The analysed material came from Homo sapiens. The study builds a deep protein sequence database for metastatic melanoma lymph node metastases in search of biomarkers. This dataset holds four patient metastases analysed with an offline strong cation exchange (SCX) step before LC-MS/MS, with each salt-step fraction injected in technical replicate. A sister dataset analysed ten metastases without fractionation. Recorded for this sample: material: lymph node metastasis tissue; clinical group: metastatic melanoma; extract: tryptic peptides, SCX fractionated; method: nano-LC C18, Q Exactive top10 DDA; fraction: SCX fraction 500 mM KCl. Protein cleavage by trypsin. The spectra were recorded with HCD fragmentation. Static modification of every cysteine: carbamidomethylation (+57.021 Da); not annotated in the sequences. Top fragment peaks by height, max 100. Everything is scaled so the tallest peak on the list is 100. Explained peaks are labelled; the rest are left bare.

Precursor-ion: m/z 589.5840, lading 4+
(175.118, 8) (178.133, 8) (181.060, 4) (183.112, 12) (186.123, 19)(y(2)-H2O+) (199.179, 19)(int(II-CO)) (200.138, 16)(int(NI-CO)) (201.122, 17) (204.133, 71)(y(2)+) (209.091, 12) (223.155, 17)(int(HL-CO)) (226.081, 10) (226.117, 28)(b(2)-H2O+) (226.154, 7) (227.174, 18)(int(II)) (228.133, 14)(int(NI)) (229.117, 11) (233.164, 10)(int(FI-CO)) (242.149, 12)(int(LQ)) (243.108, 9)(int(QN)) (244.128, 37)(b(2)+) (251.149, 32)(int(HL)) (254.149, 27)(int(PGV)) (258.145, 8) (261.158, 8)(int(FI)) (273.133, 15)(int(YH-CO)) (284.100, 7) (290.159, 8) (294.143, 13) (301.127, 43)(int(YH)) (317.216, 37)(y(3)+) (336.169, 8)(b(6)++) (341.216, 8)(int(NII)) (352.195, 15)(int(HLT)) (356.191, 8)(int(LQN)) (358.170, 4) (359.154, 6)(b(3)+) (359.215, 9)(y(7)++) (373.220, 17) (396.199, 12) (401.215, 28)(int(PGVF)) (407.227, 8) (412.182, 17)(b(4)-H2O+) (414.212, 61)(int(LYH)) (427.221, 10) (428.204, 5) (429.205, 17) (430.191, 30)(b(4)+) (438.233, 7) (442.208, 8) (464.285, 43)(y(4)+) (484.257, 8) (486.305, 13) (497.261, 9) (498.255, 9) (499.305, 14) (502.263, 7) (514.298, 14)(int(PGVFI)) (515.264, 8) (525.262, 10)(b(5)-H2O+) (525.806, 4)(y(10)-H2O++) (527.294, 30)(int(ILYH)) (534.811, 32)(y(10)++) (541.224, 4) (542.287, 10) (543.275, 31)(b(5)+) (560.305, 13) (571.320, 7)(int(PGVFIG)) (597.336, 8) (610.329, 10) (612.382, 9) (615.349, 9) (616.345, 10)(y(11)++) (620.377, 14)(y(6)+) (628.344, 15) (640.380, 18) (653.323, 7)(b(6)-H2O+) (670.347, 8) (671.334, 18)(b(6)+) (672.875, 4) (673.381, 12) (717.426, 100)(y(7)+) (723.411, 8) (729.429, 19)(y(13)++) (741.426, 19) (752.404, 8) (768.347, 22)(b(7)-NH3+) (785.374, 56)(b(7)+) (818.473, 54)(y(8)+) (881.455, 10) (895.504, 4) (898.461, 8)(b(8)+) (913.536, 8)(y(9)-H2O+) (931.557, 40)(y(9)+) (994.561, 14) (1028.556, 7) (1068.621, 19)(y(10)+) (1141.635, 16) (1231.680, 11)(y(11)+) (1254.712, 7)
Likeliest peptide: DKN(+0.98)ALQNIILYHLTPGVFIGK 0.80 or DKNALQ(+0.98)NIILYHLTPGVFIGK 0.15